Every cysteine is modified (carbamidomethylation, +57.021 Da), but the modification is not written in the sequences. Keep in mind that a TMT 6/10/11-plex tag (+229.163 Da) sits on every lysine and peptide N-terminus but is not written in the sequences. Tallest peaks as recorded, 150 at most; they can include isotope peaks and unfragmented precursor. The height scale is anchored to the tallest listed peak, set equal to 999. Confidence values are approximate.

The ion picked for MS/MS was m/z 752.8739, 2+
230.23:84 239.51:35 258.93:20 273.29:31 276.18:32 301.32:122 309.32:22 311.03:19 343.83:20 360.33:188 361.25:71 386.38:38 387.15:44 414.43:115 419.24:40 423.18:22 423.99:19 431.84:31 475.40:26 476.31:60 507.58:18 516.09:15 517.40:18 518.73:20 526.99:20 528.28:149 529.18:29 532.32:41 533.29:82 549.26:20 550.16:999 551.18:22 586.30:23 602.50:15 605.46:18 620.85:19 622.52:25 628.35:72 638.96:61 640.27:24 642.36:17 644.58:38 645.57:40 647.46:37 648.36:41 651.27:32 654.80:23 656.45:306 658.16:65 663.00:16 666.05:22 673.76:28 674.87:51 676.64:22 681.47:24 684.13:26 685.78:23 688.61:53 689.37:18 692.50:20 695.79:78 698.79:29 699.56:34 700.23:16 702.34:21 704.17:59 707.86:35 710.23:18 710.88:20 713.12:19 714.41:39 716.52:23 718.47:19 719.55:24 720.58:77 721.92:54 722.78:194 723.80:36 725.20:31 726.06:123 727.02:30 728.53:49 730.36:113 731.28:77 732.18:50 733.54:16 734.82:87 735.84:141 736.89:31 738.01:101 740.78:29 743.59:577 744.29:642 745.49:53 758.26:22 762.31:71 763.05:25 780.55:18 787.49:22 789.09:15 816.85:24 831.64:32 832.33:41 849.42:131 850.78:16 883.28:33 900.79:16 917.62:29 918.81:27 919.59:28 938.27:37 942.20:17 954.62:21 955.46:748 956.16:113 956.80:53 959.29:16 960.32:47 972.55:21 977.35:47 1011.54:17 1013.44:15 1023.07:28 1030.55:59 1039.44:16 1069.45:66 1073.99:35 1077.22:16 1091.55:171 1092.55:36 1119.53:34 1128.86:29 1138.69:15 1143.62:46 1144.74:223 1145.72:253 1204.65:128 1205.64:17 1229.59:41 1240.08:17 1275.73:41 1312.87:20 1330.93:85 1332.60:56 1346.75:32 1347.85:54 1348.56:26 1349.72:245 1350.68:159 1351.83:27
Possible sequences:
- ALNQSPDNCTR, probability 99%
Modified residues: only the fixed ones; Precursor mass error: +2.0 ppm; Explained intensity: 44%; Bond coverage: 7 of 10; Protein: ARM repeat superfamily protein (PAPYR_868, A0ABQ8UY07); Residues: 388-398; Protein's organism: Paratrimastix pyriformis; Peptide ends: one end was not made by the enzyme; Order not fixed by the main ion series: P6-D7, N8-C9, T10-R11
Labelled peaks:
276.18: y2
550.16: y4
849.42: y7
1091.55: y9
1204.65: y10
301.32: b1
414.43: b2
528.28: b3
656.45: b4
743.59: b5
955.46: b7
1229.59: b9
419.24: y3-NH3
532.32: y4-H2O
533.29: y4-NH3
648.36: y5-NH3
273.29: a1
386.38: a2
744.29: precursor-H2O++
529.18: b3 isotope
551.18: y4 isotope
1092.55: y9 isotope
1205.64: y10 isotope

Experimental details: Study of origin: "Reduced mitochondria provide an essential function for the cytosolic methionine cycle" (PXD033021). Species of origin: Paratrimastix pyriformis. Sample details: material: cells; tmt channels: differential centrifugation subcellular fractions (LOPIT). The proteins underwent trypsin digestion. Peptides were fragmented with CID and the spectra were recorded on Orbitrap Fusion. Low-resolution MS/MS; allow 0.5 m/z on fragment masses.